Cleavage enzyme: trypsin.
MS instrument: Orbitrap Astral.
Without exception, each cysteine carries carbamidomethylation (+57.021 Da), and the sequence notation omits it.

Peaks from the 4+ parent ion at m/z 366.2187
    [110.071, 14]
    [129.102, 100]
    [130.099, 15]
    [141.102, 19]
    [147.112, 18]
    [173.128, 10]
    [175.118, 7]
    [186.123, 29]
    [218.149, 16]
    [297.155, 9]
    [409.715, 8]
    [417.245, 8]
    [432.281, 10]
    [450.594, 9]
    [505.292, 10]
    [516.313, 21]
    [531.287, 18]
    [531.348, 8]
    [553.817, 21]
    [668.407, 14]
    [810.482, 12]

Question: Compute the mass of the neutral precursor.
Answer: Evaluating 4 × (m/z − 1.00728) gives 1460.846 Da.

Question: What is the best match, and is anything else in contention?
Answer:
#1 LGGKPAQAAHVTLAK (99%)

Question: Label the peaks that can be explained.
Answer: y1 (147.112); y2 (218.149); y4 (432.281); y5 (531.348); y6 (668.407); y8 (810.482); y10²⁺ (505.292); y11²⁺ (553.817); y1-H2O (129.102); int. PAQ (297.155); immonium H (110.071)

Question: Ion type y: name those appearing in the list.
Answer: y1, y2, y4, y5, y6, y8, y10 and y11.

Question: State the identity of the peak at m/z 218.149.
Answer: m/z 218.149 is y2: the last 2 residues (AK), charge 1+.

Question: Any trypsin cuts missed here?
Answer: Missed cleavages: none.

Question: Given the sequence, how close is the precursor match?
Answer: By calculation the m/z is 366.2189, which means an error of -0.4 ppm.